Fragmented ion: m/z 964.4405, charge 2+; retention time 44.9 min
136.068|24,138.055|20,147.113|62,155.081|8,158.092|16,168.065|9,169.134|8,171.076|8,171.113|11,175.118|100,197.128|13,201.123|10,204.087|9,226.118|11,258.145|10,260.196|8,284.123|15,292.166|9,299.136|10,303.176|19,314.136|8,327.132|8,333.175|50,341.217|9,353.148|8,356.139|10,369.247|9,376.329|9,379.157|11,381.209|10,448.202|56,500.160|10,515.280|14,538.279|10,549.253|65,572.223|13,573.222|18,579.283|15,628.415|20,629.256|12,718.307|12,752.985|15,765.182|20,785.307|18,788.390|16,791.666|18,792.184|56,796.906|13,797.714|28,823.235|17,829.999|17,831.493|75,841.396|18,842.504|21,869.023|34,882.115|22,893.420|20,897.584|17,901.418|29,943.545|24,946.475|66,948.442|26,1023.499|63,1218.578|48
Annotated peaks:
147.11 y1 +K
333.18 y3 +GE
448.20 y4 +D
549.25 y5 +T
893.42 y9
1218.58 y12 +PVE
292.17 b2 +KY
258.15 y2-H2O
788.39 y8-H2O
314.14 int. SEP
Peptide: KYDSSEPVESSGLTDGEK, probability 90%
Formula: C80H126N20O35; Calculated monoisotopic mass: 1926.8694 Da; Precursor mass error: -1.6 ppm; Matched intensity: 24%; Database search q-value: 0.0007; Residues whose order the peaks leave open: K1-Y2, D3-E6, P7-E9, S10-L13, G16-E17

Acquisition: The material is from Schistosoma mansoni. Conditions of this sample: material: male posterior third (back end); time: adult, 45 days after mouse infection; sex: male. The peptides result from digestion with trypsin.